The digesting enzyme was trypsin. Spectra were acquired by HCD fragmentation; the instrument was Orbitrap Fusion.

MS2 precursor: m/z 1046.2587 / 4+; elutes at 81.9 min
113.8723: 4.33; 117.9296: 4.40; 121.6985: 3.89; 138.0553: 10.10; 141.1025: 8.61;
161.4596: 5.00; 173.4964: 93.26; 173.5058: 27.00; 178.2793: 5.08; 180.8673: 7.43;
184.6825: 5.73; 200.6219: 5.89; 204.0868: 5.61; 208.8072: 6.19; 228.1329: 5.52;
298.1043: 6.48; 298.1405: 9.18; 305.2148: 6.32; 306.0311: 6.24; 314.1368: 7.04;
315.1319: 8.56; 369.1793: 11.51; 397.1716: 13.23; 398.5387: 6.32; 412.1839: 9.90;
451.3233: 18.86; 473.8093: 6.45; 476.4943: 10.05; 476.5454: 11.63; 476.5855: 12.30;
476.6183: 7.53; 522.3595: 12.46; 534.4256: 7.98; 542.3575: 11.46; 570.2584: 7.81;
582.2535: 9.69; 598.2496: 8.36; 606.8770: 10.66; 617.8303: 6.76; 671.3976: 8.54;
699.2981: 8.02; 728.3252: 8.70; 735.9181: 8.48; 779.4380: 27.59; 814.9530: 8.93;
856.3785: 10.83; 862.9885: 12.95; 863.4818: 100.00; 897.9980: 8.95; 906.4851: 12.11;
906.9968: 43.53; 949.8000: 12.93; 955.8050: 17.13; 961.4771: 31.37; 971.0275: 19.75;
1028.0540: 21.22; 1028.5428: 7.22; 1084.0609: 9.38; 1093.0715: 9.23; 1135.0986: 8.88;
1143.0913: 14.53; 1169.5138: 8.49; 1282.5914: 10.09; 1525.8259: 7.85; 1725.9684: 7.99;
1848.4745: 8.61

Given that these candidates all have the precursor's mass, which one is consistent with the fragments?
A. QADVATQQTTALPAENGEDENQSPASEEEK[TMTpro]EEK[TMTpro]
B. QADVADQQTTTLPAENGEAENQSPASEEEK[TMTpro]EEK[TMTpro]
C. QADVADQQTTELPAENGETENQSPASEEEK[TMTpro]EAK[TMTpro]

C

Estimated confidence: 0.99
Peak assignments: {"y10++": 863.4818, "y11++": 906.9968, "y21+++": 961.4771, "y8++": 779.4380, "y13++": 1028.0540, "y12++": 971.0275, "y1": 451.3233, "y15++": 1143.0913, "b4-NH3": 397.1716, "y2": 522.3595, "y4++": 542.3575, "b8": 856.3785, "y5++": 606.8770, "b12-H2O": 1282.5914, "internal PAEN": 412.1839, "b6-H2O": 582.2535, "y14-NH3++": 1084.0609, "internal PAE": 298.1405, "y11-H2O++": 897.9980, "y9++": 814.9530, "b7": 728.3252, "b3": 315.1319, "y6++": 671.3976, "b11-H2O": 1169.5138, "y7++": 735.9181, "internal PAENGE": 598.2496, "y10": 1725.9684, "b3-NH3": 298.1043, "tag ion": 305.2148}